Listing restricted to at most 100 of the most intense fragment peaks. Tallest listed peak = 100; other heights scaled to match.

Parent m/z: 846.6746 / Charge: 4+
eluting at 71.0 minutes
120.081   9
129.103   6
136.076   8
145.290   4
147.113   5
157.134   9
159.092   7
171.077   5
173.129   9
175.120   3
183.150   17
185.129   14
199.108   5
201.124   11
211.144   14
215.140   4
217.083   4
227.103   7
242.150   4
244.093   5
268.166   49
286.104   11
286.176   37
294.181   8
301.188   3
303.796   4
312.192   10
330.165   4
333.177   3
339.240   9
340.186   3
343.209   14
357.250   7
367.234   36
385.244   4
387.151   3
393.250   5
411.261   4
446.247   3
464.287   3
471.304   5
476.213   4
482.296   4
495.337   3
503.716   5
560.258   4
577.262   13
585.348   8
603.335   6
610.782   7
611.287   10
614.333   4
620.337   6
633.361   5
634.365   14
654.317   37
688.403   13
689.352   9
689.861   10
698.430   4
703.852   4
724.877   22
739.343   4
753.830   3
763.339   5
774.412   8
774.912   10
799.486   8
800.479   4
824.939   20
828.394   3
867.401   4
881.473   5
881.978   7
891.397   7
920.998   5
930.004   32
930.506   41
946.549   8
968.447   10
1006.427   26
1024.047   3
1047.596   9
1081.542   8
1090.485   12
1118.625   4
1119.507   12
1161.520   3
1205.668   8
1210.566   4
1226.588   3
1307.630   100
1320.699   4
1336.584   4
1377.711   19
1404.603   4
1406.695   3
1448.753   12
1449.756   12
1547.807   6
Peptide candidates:
* TPSYQWQDITDSTPLTTAGDSATFTINKPAR	0.90
Modified residues: none
Formula: C148H227N39O52
Bonds covered: 19 of 30
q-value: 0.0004
Neutral mass: 3382.669 Da
Labelled peaks:
y(1): 175.120
y(3): 343.209
y(4): 471.304
y(5): 585.348
y(6): 698.430
y(7): 799.486
y(8): 946.549
y(9): 1047.596
y(10): 1118.625
y(11): 1205.668
y(11)^2: 603.335
y(12): 1320.699
y(13): 1377.711
y(13)^2: 689.352
y(14): 1448.753
y(14)^2: 724.877
b(2): 199.108
b(5): 577.262
b(6): 763.339
b(7): 891.397
b(8): 1006.427
b(9): 1119.507
b(12)-H2O: 1404.603
int(AGD): 244.093
int(TPL-H2O): 294.181
int(TPL): 312.192
int(DIT): 330.165
int(PSYQ): 476.213
immonium F: 120.081
immonium Y: 136.076
immonium W: 159.092
y(14) isotope: 1449.756
Further peaks fit a co-eluting peptide: ALTVPELTQQMFDAK (2+), giving y(1) 147.113, b(2) 185.129, b(3) 286.176, y(3) 333.177, b(4) 385.244, b(5) 482.296, y(5) 611.287, y(6) 739.343, y(7) 867.401, y(8) 968.447, y(9) 1081.542, y(11) 1307.630, y(12) 1406.695

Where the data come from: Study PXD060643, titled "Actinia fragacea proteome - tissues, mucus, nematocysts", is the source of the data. Organism of origin: Actinia fragacea. Experimental condition: extract: SDT buffer protein extract, trypsin digest. Protease used: trypsin. Measured on Q Exactive HF (HCD).